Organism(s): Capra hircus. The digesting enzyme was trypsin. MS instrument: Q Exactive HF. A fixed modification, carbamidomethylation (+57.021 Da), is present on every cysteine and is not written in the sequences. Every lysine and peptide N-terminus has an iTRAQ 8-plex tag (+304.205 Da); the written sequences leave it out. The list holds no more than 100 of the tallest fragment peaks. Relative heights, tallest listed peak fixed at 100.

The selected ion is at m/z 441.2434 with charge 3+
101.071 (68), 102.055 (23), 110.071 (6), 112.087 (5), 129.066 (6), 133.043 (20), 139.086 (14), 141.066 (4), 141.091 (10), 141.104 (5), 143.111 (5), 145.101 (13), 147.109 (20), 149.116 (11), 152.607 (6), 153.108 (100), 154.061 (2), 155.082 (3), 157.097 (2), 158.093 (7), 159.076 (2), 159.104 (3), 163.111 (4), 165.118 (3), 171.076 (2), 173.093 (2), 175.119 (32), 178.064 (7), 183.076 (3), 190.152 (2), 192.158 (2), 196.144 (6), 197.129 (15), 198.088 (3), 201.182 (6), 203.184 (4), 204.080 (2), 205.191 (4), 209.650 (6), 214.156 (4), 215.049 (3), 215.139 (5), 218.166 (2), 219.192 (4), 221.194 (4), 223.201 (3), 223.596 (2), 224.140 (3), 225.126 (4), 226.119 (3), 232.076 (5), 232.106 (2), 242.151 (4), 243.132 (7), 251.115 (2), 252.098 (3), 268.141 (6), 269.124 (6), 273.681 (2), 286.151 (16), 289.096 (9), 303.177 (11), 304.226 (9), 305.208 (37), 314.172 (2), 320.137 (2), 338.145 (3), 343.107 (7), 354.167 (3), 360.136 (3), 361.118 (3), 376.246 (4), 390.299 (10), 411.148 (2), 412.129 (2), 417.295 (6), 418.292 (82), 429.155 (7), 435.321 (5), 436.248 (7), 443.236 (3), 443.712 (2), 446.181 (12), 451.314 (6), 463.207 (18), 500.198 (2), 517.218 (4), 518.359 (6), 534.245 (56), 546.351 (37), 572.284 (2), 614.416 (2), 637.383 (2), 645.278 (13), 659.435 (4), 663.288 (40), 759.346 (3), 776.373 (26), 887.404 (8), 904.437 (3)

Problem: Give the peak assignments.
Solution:
175.119 → y1
303.177 → y2
463.207 → y3
232.106 → y3 2+
534.245 → y4
663.288 → y5
776.373 → y6
904.437 → y7
418.292 → b1
546.351 → b2
659.435 → b3
158.093 → y1-NH3
286.151 → y2-NH3
446.181 → y3-NH3
223.596 → y3-NH3 2+
517.218 → y4-NH3
645.278 → y5-H2O
759.346 → y6-NH3
887.404 → y7-NH3
443.712 → y7-H2O 2+
390.299 → a1
518.359 → a2
314.172 → int LEA
343.107 → int EAC-H2O
361.118 → int EAC
101.071 → immonium Q
102.055 → immonium E
112.087 → immonium R-NH3
133.043 → immonium C(cam)

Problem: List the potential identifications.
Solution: IQLEACQR, probability 99%